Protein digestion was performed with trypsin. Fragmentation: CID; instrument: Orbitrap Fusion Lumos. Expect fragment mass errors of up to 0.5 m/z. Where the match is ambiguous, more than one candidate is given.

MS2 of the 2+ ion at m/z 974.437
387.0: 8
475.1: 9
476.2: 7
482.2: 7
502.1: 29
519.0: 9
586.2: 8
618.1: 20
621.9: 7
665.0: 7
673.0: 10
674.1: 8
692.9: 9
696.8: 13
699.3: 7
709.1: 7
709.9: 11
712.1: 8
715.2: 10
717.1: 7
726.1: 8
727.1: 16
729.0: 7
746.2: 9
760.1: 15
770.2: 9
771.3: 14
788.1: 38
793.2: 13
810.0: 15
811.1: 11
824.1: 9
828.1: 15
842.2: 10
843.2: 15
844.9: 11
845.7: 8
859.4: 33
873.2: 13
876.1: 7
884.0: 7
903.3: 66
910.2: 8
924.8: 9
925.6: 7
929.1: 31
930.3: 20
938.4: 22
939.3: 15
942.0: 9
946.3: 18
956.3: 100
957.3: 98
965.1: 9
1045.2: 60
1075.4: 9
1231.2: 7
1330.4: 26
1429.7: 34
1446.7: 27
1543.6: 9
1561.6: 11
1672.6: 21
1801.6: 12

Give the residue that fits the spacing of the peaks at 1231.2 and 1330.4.
Here the gap is 99.2, a match for valine (V) with its residue mass of 99.1.

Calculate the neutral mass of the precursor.
That works out to 1946.859 Da: (m/z − 1.00728) × 2.

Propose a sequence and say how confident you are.
- RDDDNSGLGDWVVNEEK (confident)

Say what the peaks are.
m/z 903.3: y(7)
m/z 1045.2: b(10)
m/z 1429.7: b(13)
m/z 502.1: b(4)
m/z 1446.7: y(13)
m/z 1330.4: b(12)
m/z 1672.6: b(15)
m/z 618.1: y(5)
m/z 760.1: b(7)
m/z 873.2: b(8)
m/z 1801.6: b(16)
m/z 1561.6: y(14)
m/z 1543.6: b(14)
m/z 519.0: y(4)
m/z 965.1: precursor-H2O++
m/z 1075.4: y(9)
m/z 1231.2: b(11)
m/z 699.3: y(6)-H2O
m/z 717.1: y(6)

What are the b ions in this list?
b4, b7, b8, b10, b11, b12, b13, b14, b15 and b16.

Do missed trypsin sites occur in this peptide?
1 missed: after R1.

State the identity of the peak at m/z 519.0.
At m/z 519.0: y(4), corresponding to the last 4 residues (NEEK), charge 1+.